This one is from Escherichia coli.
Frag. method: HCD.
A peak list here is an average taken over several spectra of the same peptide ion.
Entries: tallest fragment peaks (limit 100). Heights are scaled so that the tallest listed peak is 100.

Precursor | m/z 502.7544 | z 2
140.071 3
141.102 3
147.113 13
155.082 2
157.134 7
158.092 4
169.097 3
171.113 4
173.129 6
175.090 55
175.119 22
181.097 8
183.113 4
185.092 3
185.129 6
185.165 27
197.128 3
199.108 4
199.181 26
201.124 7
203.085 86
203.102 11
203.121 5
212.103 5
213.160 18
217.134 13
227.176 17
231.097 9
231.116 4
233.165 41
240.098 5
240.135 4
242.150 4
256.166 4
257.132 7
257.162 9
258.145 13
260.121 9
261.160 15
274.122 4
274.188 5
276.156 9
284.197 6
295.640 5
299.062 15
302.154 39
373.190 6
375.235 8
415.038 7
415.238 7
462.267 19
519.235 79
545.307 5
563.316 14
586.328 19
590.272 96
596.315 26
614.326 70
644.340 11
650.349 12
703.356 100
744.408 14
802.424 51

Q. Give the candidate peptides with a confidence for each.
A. {"AMVIAPC[Carbamidomethyl]SR": "near certain, 99%"}

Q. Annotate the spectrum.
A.
| m/z | ion |
|---|---|
| 175.12 | y1 |
| 519.24 | y4 |
| 260.12 | y4 2+ |
| 590.27 | y5 |
| 295.64 | y5 2+ |
| 703.36 | y6 |
| 802.42 | y7 |
| 203.09 | b2 |
| 302.15 | b3 |
| 415.24 | b4 |
| 158.09 | y1-NH3 |
| 175.09 | a2 |
| 141.10 | internal AP-CO |
| 157.13 | internal IA-CO |
| 169.10 | internal AP |
| 185.13 | internal IA |
| 185.17 | internal VI-CO |
| 203.12 | internal MV-CO |
| 213.16 | internal VI |
| 231.12 | internal MV |
| 284.20 | internal VIA |